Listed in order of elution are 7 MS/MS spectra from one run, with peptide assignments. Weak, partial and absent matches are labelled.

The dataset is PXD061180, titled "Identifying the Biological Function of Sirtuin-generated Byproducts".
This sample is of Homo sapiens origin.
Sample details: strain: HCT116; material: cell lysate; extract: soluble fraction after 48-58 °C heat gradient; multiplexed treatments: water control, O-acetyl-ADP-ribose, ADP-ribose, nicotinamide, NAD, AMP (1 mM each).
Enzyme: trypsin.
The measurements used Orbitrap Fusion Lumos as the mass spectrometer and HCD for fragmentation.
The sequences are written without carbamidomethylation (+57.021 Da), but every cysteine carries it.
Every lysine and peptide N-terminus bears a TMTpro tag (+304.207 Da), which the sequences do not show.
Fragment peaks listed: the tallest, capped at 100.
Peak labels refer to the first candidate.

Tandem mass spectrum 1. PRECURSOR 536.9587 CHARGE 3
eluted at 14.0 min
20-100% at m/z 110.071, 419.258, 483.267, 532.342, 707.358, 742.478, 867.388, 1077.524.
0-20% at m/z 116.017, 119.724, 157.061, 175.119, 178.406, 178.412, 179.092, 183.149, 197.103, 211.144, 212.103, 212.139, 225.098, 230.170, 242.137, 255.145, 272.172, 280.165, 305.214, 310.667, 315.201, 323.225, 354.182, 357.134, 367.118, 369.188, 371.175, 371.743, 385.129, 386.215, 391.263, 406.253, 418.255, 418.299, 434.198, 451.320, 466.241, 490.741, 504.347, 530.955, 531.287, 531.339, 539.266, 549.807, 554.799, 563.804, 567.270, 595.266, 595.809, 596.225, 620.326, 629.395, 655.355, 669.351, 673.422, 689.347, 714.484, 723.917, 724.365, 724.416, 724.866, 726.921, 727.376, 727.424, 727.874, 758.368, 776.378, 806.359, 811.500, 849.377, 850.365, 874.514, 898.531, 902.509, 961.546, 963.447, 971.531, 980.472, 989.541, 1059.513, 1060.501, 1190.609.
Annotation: y1+ +R (175.119) | y2+ +P (272.172) | y3+ +N (386.215) | y4+ +P (483.267) | y4++ (242.137) | y5+ +H (620.326) | y5++ (310.667) | y6+ +S (707.358) | y6++ (354.182) | y7+ +C (867.388) | y7++ (434.198) | y8+ +L (980.472) | y8++ (490.741) | y9+ +P (1077.524) | y9++ (539.266) | y10+ +L (1190.609) | y10++ (595.809) | b1+ +N (419.258) | b2+ +L (532.342) | b3+ +P (629.395) | b4+ +L (742.478) | b5+ +C (902.509) | b6+ +S (989.541) | b7++ +H (563.804) | b9++ +PN (669.351) | y2-NH3+ (255.145) | y3-NH3+ (369.188) | y4-NH3+ (466.241) | y6-H2O+ (689.347) | y7-H2O+ (849.377) | y7-NH3+ (850.365) | y8-NH3+ (963.447) | y9-H2O+ (1059.513) | y9-NH3+ (1060.501) | b6-H2O+ (971.531) | b7-H2O++ (554.799) | a1+ (391.263) | a2+ (504.347) | a4+ (714.484) | a5+ (874.514) | a6+ (961.546) | p-H2O+++ (530.955) | p-NH3+++ (531.287) | internal-LP-CO (183.149) | internal-SH-CO (197.103) | internal-LP (211.144) | internal-PN (212.103) | internal-SH (225.098) | internal-CSH-H2O (367.118) | internal-PLC (371.175) | internal-CSH (385.129) | internal-PLCSH (595.266) | H immonium (110.071) | intact tag (305.214)
Peptide call: NLPLCSHPNPR
Estimated probability: 99%
Close rivals: none
PTMs: only the fixed ones; Cleavages seen: 10 of 10; Organism: Homo sapiens; Order not shown by the fragments: none

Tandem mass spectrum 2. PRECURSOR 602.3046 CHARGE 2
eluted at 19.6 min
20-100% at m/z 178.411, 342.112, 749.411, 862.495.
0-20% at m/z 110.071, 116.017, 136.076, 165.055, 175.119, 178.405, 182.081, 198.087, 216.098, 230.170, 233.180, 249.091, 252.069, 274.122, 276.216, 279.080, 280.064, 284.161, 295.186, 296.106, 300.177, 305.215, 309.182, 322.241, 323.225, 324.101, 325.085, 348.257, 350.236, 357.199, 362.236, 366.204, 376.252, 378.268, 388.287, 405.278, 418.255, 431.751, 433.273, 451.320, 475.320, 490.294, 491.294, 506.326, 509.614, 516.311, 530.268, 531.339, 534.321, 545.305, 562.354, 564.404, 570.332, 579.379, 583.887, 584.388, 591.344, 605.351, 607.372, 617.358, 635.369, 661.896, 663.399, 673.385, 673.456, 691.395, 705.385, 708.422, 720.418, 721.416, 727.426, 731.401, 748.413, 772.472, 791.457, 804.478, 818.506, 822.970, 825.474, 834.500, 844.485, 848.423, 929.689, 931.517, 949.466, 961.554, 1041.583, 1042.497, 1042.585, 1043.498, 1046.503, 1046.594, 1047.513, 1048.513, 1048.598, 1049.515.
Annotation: y1+ +Y (182.081) | y2+ +C (342.112) | b1+ +G (362.236) | b2+ +A (433.273) | b3+ +T (534.321) | b4+ +T (635.369) | b5+ +N (749.411) | b6+ +I (862.495) | y2-H2O+ (324.101) | b3-H2O+ (516.311) | b4-H2O+ (617.358) | b5-H2O+ (731.401) | b6-H2O+ (844.485) | a2+ (405.278) | a3+ (506.326) | a4+ (607.372) | a5+ (721.416) | a6+ (834.500) | internal-TN-H2O (198.087) | internal-TN (216.098) | internal-IC (274.122) | Y immonium (136.076) | intact tag (305.215)
Peptide call: GATTNICY
Estimated probability: 99%
Close rivals: none
PTMs: only the fixed ones; Cleavages seen: 7 of 7; Organism: Homo sapiens; Order not shown by the fragments: none

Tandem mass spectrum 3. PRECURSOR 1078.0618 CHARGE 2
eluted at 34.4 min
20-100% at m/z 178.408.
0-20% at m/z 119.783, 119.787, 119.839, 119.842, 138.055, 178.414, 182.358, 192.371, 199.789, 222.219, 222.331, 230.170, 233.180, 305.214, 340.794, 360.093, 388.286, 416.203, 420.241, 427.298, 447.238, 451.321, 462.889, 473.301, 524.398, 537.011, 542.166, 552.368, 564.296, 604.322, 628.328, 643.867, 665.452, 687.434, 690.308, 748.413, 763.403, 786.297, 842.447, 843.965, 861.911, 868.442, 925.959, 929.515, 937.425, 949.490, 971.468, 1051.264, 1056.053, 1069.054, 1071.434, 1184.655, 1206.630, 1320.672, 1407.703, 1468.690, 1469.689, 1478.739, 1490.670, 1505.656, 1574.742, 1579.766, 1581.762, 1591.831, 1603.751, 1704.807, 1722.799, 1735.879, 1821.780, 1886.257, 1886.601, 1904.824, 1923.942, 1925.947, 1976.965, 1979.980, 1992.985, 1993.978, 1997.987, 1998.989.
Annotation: y1+ +K (451.321) | y2+ +T (552.368) | y3+ +L (665.452) | y8+ (1206.630) | y9+ +N (1320.672) | y10+ +S (1407.703) | y11+ +A (1478.739) | y12+ +L (1591.831) | y14+ +GS (1735.879) | y14++ (868.442) | b1+ +D (420.241) | b3+ +GS (564.296) | b5+ +LA (748.413) | b7+ +SN (949.490) | b12+ (1490.670) | b13+ +L (1603.751) | b14+ +T (1704.807) | p-H2O++ (1069.054) | intact tag (305.214)
Peptide call: DGSLASNPYSGDLTK and a sodium ion in place of a proton (+21.982 Da), position not fixed by the fragments
Estimated probability: 90%
Close rivals: none
Organism: Homo sapiens

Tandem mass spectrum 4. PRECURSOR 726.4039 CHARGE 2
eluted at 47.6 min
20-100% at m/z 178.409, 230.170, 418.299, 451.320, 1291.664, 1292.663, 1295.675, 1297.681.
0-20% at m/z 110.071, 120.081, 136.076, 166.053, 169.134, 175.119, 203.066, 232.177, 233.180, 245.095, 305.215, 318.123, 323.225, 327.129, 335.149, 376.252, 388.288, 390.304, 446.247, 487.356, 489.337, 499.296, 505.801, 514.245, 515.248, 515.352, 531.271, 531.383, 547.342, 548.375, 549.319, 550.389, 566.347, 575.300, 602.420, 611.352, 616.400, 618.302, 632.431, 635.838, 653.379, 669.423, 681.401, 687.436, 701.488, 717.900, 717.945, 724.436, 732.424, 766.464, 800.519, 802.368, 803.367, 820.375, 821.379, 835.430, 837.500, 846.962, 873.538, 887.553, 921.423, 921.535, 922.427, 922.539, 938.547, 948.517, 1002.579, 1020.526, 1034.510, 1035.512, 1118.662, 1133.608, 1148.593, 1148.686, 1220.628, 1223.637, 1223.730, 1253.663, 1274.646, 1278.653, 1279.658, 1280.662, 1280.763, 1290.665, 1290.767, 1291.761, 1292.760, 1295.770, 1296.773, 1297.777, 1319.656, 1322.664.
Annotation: y1+ +R (175.119) | y2+ +C (335.149) | y4+ +PV (531.271) | y5+ +S (618.302) | y6+ +W[Oxidation] (820.375) | y7+ +T (921.423) | y8+ +I (1034.510) | b1+ +L (418.299) | b2+ +I (531.383) | b3+ +T (632.431) | b5+ +W[Oxidation]S (921.535) | y2-NH3+ (318.123) | y4-NH3+ (514.245) | y6-H2O+ (802.368) | a1+ (390.304) | intact tag (305.215)
Peptide call: LITW[Oxidation]SPVCR
Estimated probability: 40%
Close rivals: none

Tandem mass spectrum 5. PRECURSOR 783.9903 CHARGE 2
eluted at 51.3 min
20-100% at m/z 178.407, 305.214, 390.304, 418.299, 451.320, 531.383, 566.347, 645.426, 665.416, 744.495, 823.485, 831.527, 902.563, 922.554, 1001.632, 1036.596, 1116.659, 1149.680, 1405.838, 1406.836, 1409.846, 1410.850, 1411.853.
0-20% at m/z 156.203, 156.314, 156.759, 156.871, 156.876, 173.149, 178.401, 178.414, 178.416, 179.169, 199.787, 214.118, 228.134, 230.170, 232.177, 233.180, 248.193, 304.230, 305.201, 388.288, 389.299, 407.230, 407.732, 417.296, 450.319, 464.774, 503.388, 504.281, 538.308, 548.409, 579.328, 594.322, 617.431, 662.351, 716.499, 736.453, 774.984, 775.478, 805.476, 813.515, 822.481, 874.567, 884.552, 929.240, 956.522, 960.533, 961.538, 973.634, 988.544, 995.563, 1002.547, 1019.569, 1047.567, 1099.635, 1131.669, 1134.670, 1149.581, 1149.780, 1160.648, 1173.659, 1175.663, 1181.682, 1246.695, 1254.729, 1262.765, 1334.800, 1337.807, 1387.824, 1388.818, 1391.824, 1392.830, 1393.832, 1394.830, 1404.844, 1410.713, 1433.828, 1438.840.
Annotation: y1+ +K (451.320) | y2+ +D (566.347) | y3+ +V (665.416) | y4+ +A (736.453) | y5+ +S (823.485) | y6+ +V (922.554) | y7+ +N (1036.596) | y8+ +L (1149.680) | b1+ +I (418.299) | b2+ +L (531.383) | b3+ +N (645.426) | b4+ +V (744.495) | b5+ +S (831.527) | b6+ +A (902.563) | b7+ +V (1001.632) | b8+ +D (1116.659) | y5-H2O+ (805.476) | y7-NH3+ (1019.569) | y8-H2O+ (1131.669) | b5-H2O+ (813.515) | b6-H2O+ (884.552) | b8-NH3+ (1099.635) | a1+ (390.304) | a2+ (503.388) | a3+ (617.431) | a4+ (716.499) | a6+ (874.567) | a7+ (973.634) | p-H2O++ (774.984) | p-NH3++ (775.478) | internal-NV (214.118) | internal-LN (228.134) | intact tag (305.214)
Peptide call: ILNVSAVDK
Estimated probability: 99%
Close rivals: none
PTMs: only the fixed ones; Cleavages seen: 8 of 8; Organism: Homo sapiens; Order not shown by the fragments: none

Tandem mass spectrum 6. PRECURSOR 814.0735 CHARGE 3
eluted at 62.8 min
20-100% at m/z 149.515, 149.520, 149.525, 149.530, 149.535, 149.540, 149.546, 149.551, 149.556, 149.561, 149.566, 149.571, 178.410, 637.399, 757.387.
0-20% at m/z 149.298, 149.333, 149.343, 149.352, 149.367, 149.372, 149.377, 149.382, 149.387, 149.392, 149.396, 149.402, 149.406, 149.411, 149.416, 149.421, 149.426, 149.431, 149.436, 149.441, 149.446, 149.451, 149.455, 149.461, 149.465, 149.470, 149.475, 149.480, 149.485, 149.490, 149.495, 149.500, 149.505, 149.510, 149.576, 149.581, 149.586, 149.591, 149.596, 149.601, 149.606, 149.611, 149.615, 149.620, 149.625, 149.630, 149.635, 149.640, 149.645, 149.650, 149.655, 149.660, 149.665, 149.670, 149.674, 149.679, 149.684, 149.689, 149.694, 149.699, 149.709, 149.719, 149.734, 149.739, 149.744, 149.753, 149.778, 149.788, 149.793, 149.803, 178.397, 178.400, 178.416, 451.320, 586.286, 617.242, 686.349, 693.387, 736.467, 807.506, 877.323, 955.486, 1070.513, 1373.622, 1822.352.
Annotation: y1+ +K (451.320) | y2+ +W (637.399) | y3+ +V (736.467) | y4+ +A (807.506) | b3+ +SM[Oxidation]F (686.349) | b4+ +A (757.387) | b6+ +PT (955.486) | b7+ +D (1070.513) | b10+ +TSD (1373.622) | b4-CH4SO+ (693.387)
Peptide call: SM[Oxidation]FAPTDTSDMEAVWK
Estimated probability: 90%
Close rivals: none
PTMs: oxidation on M2; Cleavages seen: 9 of 15; Organism: Homo sapiens; Order not shown by the fragments: S1-F3, P5-T6, T8-D10, M11-E12

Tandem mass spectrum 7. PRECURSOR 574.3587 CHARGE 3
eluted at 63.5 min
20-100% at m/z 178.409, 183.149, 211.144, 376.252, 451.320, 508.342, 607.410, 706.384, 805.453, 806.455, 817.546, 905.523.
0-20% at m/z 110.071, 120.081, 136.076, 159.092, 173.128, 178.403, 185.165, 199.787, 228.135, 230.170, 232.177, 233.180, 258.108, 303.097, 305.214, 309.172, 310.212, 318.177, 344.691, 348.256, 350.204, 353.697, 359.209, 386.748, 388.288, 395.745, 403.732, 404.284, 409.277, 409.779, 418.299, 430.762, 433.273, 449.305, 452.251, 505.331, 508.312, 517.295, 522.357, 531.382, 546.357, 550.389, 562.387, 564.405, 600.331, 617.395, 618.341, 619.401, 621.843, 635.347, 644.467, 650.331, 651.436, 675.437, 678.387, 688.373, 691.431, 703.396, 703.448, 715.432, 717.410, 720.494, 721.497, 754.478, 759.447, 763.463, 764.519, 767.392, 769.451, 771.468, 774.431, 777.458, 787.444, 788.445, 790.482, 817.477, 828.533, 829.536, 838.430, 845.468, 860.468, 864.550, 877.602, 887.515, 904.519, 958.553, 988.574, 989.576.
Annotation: y1+ +K (451.320) | y2+ +G (508.342) | y3+ +V (607.410) | y4+ +L (720.494) | y5+ +P (817.546) | y5++ (409.277) | b1+ +A (376.252) | b3+ +W[Oxidation]G (635.347) | b4+ +A (706.384) | b5+ +V (805.453) | b6+ +V (904.519) | b4-H2O+ (688.373) | b5-H2O+ (787.444) | a1+ (348.256) | a4+ (678.387) | a5+ (777.458) | internal-GAV (228.135) | internal-VPL (310.212) | W immonium (159.092) | intact tag (305.214)
Peptide call: AW[Oxidation]GAVVPLVGK
Estimated probability: 75%
Close rivals: none